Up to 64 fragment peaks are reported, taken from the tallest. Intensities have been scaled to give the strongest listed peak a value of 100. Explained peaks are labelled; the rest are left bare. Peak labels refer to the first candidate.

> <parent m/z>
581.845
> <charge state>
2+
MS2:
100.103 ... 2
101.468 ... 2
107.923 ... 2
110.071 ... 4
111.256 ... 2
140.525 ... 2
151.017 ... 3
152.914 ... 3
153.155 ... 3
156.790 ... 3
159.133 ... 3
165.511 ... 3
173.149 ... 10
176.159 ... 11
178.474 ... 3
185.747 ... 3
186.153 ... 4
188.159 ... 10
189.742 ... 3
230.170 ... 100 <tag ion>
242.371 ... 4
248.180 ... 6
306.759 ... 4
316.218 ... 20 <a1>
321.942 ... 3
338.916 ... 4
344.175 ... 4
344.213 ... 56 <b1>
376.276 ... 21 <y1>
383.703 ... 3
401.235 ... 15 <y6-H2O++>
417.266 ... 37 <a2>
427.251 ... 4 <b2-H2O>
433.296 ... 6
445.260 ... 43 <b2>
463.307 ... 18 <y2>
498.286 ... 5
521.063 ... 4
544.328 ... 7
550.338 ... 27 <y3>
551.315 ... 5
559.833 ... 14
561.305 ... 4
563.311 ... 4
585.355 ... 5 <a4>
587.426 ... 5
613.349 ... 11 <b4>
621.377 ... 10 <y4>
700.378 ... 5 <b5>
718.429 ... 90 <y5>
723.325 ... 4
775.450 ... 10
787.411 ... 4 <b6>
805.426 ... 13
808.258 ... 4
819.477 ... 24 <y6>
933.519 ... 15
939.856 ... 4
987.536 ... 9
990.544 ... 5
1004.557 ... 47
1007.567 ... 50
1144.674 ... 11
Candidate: [TMT6plex]-NTPASSK[TMT6plex] 99%
Bond coverage: 6 of 6
Protein: Beta/gamma crystallin domain-containing protein 1 (CRYBG1, Q9Y4K1)
Location: 703-709
Taxon: Homo sapiens
Measured neutral mass: 1161.675 Da
Stretches of unproven order: none

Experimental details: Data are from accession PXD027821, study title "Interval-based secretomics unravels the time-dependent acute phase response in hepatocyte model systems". The sample comes from Homo sapiens. Experimental condition: material: secretome (cell culture supernatant). The peptides result from digestion with trypsin. Spectra from Q Exactive.